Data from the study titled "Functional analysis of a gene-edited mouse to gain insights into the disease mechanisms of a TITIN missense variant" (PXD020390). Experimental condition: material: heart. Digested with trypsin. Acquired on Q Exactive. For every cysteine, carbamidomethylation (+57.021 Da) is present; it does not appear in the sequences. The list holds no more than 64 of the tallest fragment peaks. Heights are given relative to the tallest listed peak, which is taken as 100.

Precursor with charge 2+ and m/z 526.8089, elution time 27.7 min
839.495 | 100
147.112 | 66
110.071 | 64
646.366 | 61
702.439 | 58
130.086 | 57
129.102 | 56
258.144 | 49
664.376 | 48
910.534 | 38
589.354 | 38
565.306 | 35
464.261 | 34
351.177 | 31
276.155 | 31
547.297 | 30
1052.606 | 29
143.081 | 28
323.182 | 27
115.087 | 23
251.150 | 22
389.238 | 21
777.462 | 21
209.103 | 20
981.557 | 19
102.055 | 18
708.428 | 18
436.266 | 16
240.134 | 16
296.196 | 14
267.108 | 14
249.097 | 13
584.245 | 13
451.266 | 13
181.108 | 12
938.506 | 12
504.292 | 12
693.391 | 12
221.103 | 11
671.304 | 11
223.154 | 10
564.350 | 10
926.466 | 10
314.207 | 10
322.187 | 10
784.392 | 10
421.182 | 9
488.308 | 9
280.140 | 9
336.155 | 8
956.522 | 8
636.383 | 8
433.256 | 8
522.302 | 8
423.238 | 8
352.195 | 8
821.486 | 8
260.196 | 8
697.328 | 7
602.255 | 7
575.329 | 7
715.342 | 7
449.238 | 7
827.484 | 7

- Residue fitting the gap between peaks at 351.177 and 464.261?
  The spacing comes out at 113.084. That corresponds to leucine or isoleucine (L/I), residue mass 113.084.

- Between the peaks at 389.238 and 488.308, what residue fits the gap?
  The separation is 99.070, consistent with valine (V) at residue mass 99.068.

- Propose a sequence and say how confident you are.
  AAAHLTVIEK (confidence 99%)

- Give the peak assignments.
  - imm E, 102.055
- imm H, 110.071
- a2, 115.087
- y1-18, 129.102
- y1-17, 130.086
- b2, 143.081
- y1, 147.112
- internal-AH-28, 181.108
- internal-AH, 209.103
- internal-HL-28, 223.154
- internal-HL, 251.150
- y2-18, 258.144
- y2, 276.155
- internal-AAH, 280.140
- internal-LTV-18, 296.196
- internal-LTV, 314.207
- internal-AHL, 322.187
- a4, 323.182
- b4, 351.177
- internal-HLT, 352.195
- y3, 389.238
- a5, 436.266
- internal-HLTV, 451.266
- b5, 464.261
- y4, 488.308
- b6-18, 547.297
- b6, 565.306
- y5, 589.354
- a7, 636.383
- b7-18, 646.366
- b7, 664.376
- y6, 702.439
- b8, 777.462
- y7-18, 821.486
- y7, 839.495
- y8, 910.534
- prec, 1052.606

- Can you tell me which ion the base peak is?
  The ion y7 accounts for m/z 839.495: the last 7 residues (HLTVIEK), charge 1+.

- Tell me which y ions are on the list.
  y1, y2, y3, y4, y5, y6, y7 and y8.

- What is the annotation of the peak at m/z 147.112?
  The peak at m/z 147.112 is the ion y1, which here means the last residue (K), charge 1+.

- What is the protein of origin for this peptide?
  Titin (Ttn, A2ASS6), residues 14419 to 14428.